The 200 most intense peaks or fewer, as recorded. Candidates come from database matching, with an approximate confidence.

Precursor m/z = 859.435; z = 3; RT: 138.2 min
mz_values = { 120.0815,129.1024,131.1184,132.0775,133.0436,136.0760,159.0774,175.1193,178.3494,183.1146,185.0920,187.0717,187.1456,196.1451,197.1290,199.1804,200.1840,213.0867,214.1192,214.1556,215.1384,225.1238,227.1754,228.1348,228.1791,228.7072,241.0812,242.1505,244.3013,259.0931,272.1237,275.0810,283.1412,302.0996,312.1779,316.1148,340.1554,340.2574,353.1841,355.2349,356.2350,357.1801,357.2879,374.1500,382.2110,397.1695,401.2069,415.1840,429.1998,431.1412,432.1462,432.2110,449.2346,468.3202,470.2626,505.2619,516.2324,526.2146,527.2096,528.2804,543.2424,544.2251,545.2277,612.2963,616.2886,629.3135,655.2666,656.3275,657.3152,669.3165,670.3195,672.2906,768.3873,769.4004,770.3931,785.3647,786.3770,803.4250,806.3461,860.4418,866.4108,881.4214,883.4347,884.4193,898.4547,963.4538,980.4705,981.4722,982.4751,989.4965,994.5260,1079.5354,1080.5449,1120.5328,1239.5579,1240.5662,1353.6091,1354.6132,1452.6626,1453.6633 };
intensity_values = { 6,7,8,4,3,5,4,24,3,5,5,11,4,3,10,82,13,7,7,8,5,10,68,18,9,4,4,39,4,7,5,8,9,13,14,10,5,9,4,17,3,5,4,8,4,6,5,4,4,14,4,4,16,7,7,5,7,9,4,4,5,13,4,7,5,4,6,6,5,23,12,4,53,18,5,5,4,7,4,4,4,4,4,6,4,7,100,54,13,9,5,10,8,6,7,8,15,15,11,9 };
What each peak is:
ion	m/z
y(1)	175.12
y(2)	312.18
y(3)	449.23
y(3)++	225.12
y(4)	612.30
y(5)	669.32
y(6)	768.39
y(8)	980.47
y(9)	1079.54
y(10)	1239.56
y(11)	1353.61
y(12)	1452.66
b(2)	227.18
b(3)	340.26
b(4)	468.32
y(3)-NH3	432.21
y(8)-NH3	963.45
b(9)-NH3	994.53
a(2)	199.18
internal GE-CO	159.08
internal PD-CO	185.09
internal GE	187.07
internal VP	197.13
internal PD	213.09
internal VN	214.12
internal LQ-CO	214.16
internal EE-H2O	241.08
internal LQ	242.15
internal EE	259.09
internal DVG	272.12
internal NC[Carbamidomethyl]	275.08
internal DGE	302.10
internal GEE	316.11
internal ILQ	355.23
internal VNC[Carbamidomethyl]	374.15
internal LDGE	415.18
internal GEEI	429.20
internal DGEE	431.14
internal LQLD	470.26
imm. C(cam)	133.04
imm. Y	136.08
a(2) iso1	200.18
b(2) iso1	228.18
internal ILQ iso1	356.24
internal DGEE iso1	432.15
y(5) iso1	670.32
y(8) iso1	981.47
y(8) iso2	982.48
y(9) iso1	1080.54
y(10) iso1	1240.57
y(11) iso1	1354.61
y(12) iso1	1453.66
First choice: IILQLDGEEIVNC[Carbamidomethyl]VPDVGYHHR (99%)
Cleavages seen: 14 of 21; From protein: NADH-quinone oxidoreductase subunit C/D (nuoC, B4EZC8); Protein positions: 232-253; Residues the ladder does not order: L5-I10, P15-D16

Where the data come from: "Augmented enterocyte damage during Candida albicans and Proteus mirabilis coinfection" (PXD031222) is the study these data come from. Organisms in this study: Candida albicans and Proteus mirabilis HI4320. The sample: strain: HI4320; medium: KBM cell culture medium; treatment: none (unconditioned medium); time: 5 h. Proteins were proteolysed with trypsin. These spectra were measured on Q Exactive HF.